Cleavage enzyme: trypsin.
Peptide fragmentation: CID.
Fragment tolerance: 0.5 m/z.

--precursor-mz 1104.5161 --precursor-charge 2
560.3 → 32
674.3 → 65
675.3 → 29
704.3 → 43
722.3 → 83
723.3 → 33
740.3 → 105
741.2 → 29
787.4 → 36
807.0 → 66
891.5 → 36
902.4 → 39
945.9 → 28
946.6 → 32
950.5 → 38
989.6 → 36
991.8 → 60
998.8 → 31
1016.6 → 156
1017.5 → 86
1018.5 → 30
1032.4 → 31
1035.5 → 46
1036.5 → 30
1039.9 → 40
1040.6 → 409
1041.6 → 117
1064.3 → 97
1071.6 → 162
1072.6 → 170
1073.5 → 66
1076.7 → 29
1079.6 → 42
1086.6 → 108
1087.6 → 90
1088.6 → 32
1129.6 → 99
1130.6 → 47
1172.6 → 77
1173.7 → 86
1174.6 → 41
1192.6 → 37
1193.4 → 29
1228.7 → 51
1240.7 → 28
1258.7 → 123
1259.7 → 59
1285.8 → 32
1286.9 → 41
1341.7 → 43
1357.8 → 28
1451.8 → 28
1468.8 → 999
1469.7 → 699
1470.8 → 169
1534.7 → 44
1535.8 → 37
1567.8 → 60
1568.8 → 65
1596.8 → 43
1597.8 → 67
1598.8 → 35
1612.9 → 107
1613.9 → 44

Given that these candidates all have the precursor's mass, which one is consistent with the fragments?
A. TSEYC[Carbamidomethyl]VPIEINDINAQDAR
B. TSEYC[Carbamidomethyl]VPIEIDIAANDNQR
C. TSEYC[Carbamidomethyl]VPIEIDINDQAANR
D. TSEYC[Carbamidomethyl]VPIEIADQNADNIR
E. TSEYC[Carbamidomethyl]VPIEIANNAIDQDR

A, namely TSEYC[Carbamidomethyl]VPIEINDINAQDAR.

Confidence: 99%
Interpreted peaks:
1468.8  y13
1469.7  y13 13C
1016.6  y9
1258.7  y11
740.3  b6
1129.6  y10
1017.5  y9 13C
722.3  b6-H2O
1568.8  y14 13C
674.3  y6
1567.8  y14
1259.7  y11 13C
1130.6  y10 13C
1534.7  b13
1079.6  b9
902.4  y8
950.5  b8
1535.8  b13 13C
1192.6  b10
787.4  y7
560.3  y5
675.3  y6 13C
741.2  b6 13C
1193.4  b10 13C
1451.8  y13-NH3
1240.7  y11-H2O